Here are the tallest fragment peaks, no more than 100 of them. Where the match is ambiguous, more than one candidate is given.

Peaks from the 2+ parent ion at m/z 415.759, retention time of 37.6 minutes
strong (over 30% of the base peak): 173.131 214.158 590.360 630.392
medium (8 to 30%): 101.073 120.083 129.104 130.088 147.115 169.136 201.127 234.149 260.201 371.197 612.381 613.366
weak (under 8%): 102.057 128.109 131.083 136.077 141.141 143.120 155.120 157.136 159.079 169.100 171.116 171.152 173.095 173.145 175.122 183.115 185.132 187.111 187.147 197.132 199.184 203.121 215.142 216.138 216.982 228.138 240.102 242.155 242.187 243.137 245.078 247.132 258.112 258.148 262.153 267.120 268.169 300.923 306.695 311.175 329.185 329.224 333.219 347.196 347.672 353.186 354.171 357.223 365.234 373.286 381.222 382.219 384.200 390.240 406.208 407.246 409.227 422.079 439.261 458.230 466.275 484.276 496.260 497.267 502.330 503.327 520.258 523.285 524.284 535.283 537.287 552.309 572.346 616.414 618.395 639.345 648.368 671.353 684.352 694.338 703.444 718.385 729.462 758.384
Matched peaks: y(1) +K = 147.115 | y(2) +I = 260.201 | y(3) +L = 373.286 | y(4) +E = 502.330 | y(5) +Q = 630.392 | y(6) +V = 729.462 | y(6) 2+ = 365.234 | b(2) +TV = 201.127 | b(3) +Q = 329.185 | b(4) +E = 458.230 | y(1)-H2O = 129.104 | y(1)-NH3 = 130.088 | y(5)-H2O = 612.381 | y(5)-NH3 = 613.366 | y(5)-H2O 2+ = 306.695 | b(2)-H2O = 183.115 | b(3)-H2O = 311.175 | a(2) = 173.131 | prec-NH3 2+ = 407.246 | EL-CO internal = 215.142 | VQ internal = 228.138 | QE-H2O internal = 240.102 | EL internal = 243.137 | QE internal = 258.112 | QEL-H2O internal = 353.186 | QEL internal = 371.197 | immonium Q = 101.073 | immonium E = 102.057
Call: TVQELIK - 0.99
Modified residues: none
Bond coverage: 6 of 6
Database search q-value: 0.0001
Organism: Brochothrix thermosphacta
Order not shown by the fragments: none

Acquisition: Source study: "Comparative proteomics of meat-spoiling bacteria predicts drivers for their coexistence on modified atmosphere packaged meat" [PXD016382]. Experimental condition: material: bacterial cells; medium: meat simulation medium; time: exponential growth phase. Peptides were produced with trypsin as the protease. Instrument: Q Exactive HF-X, HCD.